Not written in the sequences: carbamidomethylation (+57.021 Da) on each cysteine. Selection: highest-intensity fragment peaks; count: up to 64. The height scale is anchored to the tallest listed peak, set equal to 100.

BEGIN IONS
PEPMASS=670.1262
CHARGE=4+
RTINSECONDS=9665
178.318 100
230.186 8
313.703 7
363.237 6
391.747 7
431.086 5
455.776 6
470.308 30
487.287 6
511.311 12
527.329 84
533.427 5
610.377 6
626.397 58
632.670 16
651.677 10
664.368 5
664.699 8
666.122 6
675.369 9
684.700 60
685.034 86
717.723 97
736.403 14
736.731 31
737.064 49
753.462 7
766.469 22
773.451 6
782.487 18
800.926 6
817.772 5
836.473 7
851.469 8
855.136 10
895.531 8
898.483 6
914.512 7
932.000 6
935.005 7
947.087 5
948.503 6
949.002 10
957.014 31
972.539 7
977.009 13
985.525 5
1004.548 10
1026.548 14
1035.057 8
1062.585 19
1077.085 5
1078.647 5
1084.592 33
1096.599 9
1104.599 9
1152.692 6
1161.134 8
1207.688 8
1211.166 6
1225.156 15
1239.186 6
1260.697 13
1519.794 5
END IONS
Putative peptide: VLEQHINDAIHALEALQGVVGPVVR (high)
Elemental formula: C119H197N35O35 | Theoretical neutral mass: 2676.4711 Da | Precursor error: +1.7 ppm | Share of listed intensity explained: 76% | Backbone bonds with an ion: 13 of 24 | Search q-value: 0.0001 | Measured neutral mass: 2676.476 Da | Residues whose order the peaks leave open: V1-L2, E3-Q4, H5-N7, D8-L13, A15-L16, P22-V23
Fragment matches:
c(2)	230.186
y(6)^2	313.703
y(7)^2	363.237
y(8)^2	391.747
y(9)^2	455.776
y(4)	470.308
c(4)	487.287
z(5)	511.311
y(5)	527.329
z(6)	610.377
y(6)	626.397
b(17)^3	632.670
b(18)^3	651.677
b(19)^3	684.700
b(19)^3 M+1	685.034
b(20)^3	717.723
c(13)^2	736.403
b(21)^3	736.731
b(21)^3 M+1	737.064
z(8)	766.469
y(8)	782.487
c(14)^2	800.926
c(7)	851.469
z(9)+1	895.531
z(18)^2	914.512
b(17)^2	948.503
b(17)^2 M+1	949.002
c(17)^2	957.014
b(18)^2	977.009
c(18)^2	985.525
b(19)^2	1026.548
c(19)^2	1035.057
z(11)	1078.647
c(20)^2	1084.592
z(21)^2	1096.599
b(21)^2	1104.599
z(12)	1207.688
c(23)^2	1211.166
z(23)^2	1225.156
c(24)^2	1260.697

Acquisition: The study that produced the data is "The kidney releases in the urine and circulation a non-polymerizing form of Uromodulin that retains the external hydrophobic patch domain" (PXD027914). Digestion: trypsin. Fragmented by EThcD.